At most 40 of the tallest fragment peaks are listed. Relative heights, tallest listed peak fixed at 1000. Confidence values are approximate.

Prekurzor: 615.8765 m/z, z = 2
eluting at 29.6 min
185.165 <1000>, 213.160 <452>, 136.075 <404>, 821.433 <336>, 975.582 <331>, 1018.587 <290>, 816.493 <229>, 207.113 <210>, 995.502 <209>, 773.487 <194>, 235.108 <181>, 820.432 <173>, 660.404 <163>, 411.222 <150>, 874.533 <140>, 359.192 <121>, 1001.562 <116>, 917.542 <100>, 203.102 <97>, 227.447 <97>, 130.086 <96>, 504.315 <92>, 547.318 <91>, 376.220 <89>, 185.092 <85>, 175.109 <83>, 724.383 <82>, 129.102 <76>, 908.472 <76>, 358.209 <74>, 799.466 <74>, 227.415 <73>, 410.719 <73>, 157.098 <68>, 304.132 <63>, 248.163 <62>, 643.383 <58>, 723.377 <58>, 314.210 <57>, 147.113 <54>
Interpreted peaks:
mz,ion
147.113,y1
248.163,y2
376.220,y3
547.318,y4
660.404,y5
816.493,y7
917.542,y8
1018.587,y9
213.160,b2
314.210,b3
129.102,y1-18
130.086,y1-17
358.209,y3-18
359.192,y3-17
643.383,y5-17
799.466,y7-17
1001.562,y9-17
185.165,a2
157.098,int GV
175.109,int TT-28
185.092,int TT-18
203.102,int TT
First choice: LVTTGVLK(+43.01)QTK
How sure: 90%
Competing matches: n/a
Chemical formula: C54H99N15O17
Monoisotopic mass: 1229.7343 Da
Bonds covered: 8 of 10
Protein: Histone H1.0 (H1-0, P07305)
Order not shown by the fragments: L1-V2, G5-V6

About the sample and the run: Organism: Homo sapiens. Sample conditions: strain: HEK293T; material: cells; genotype: nuclear polyG-EGFP overexpression; treatment: transfection with polyG-EGFP plasmid; time: 48 hours post transfection; extract: purified sarcosyl-insoluble inclusion fraction. Cleaved with trypsin. The instrument was timsTOF Pro, and the fragmentation method was HCD.